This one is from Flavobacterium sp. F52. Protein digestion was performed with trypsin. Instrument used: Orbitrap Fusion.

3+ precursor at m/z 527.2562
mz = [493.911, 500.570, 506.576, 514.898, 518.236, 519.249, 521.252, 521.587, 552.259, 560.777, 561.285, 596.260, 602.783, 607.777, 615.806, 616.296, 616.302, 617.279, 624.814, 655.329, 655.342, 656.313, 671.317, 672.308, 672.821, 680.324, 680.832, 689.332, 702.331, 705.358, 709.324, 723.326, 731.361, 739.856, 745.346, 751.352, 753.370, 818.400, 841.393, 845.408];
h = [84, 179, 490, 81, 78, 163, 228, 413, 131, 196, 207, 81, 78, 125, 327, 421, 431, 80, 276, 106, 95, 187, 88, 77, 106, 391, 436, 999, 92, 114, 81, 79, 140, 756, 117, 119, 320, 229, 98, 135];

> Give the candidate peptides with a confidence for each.
1. TTEQSSKYEHLEK: confident

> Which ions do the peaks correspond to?
521.252 = precursor-H2O+++, 521.587 = precursor-NH3+++, 552.259 = y9-NH3++, 560.777 = y9++, 596.260 = b10++, 615.806 = y10-H2O++, 616.302 = y10-NH3++, 624.814 = y10++, 655.342 = y5+, 680.324 = y11-H2O++, 680.832 = y11-NH3++, 689.332 = y11++, 739.856 = y12++, 745.346 = b7-NH3+, 818.400 = y6+

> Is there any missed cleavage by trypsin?
Cleavage did not occur after K7; the total is 1.

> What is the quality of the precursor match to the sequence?
-3.7 ppm, based on a calculated m/z of 527.2581.